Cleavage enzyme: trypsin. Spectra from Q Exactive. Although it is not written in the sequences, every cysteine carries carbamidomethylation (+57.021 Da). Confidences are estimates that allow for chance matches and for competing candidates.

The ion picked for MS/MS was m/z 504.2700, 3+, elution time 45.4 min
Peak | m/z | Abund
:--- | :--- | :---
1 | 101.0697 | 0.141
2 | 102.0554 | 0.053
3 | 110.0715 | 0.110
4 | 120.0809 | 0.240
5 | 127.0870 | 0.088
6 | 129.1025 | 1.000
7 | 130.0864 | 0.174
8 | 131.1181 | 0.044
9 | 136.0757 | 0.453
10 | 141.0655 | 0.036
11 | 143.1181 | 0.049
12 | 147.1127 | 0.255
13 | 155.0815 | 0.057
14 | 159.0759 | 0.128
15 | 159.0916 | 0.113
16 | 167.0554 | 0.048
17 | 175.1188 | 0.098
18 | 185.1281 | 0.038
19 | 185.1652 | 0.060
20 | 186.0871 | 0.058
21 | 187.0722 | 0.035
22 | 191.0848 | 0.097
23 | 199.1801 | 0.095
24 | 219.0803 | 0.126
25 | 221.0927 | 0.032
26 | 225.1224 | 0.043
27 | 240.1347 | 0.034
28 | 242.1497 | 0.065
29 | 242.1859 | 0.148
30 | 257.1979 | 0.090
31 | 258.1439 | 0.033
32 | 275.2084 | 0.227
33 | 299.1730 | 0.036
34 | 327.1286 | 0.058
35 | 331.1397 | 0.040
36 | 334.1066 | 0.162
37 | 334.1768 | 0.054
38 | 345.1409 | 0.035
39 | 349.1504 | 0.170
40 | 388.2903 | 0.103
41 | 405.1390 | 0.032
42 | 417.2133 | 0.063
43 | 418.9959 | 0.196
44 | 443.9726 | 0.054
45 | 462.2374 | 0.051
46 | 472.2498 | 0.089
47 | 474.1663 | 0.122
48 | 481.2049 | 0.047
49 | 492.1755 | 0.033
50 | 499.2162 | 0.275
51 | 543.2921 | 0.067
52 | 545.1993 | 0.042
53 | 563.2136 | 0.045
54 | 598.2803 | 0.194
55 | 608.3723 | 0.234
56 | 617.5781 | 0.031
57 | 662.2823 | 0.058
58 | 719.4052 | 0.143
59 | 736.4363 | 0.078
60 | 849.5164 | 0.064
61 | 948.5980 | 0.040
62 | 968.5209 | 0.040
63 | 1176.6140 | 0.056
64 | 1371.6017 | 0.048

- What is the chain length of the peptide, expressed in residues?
  14 residues.

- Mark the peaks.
  147.1127 (y1 +K), 275.2084 (y2 +K), 388.2903 (y3 +I), 608.3723 (y5 +GY), 736.4363 (y6 +Q), 849.5164 (y7 +I), 948.5980 (y8 +V), 219.0803 (b2 +M(ox)A), 334.1066 (b3 +D), 405.1390 (b4 +A), 492.1755 (b5 +S), 563.2136 (b6 +A), 662.2823 (b7 +V), 129.1025 (y1-H2O), 130.0864 (y1-NH3), 257.1979 (y2-H2O), 719.4052 (y6-NH3), 155.0815 (b2-CH4SO), 474.1663 (b5-H2O), 499.2162 (b6-CH4SO), 545.1993 (b6-H2O), 598.2803 (b7-CH4SO), 191.0848 (a2), 240.1347 (internal SAV-H2O), 258.1439 (internal SAV), 299.1730 (internal IQG), 334.1768 (internal GYI), 345.1409 (internal ADAS), 349.1504 (internal QGY), 462.2374 (internal IQGY), 101.0697 (imm. Q), 136.0757 (imm. Y)

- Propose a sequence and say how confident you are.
  M(ox)ADASAVIQGYIKK, probability 99%